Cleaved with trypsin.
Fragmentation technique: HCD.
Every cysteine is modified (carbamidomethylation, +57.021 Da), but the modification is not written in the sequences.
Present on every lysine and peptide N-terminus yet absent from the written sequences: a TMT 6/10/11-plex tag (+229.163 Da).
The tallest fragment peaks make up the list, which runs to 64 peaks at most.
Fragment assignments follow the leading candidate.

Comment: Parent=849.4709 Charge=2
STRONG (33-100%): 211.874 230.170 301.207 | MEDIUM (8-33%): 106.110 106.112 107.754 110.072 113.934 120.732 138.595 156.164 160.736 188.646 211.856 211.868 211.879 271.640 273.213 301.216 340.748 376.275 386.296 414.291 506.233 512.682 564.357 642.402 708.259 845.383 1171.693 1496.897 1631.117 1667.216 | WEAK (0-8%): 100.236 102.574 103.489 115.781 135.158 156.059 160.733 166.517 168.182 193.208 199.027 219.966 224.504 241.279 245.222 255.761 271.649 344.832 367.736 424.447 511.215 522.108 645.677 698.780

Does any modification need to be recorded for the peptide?
No, none to report.

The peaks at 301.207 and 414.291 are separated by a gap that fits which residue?
The step is 113.084; leucine or isoleucine (L/I) has residue mass 113.084 and matches it.

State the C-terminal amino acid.
Lysine, i.e. K.

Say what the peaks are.
m/z 376.275: y(1)
m/z 564.357: y(3)
m/z 301.207: b(1)
m/z 414.291: b(2)
m/z 642.402: b(4)
m/z 273.213: a(1)
m/z 386.296: a(2)
m/z 230.170: intact tag

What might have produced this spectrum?
AILDYDVDSTK
Chance of being right: 0.98

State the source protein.
Hyrax (hyx, Q9VHI1), residues 212 to 222.

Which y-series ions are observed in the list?
y1 and y3.

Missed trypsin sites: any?
Missed cleavages: none.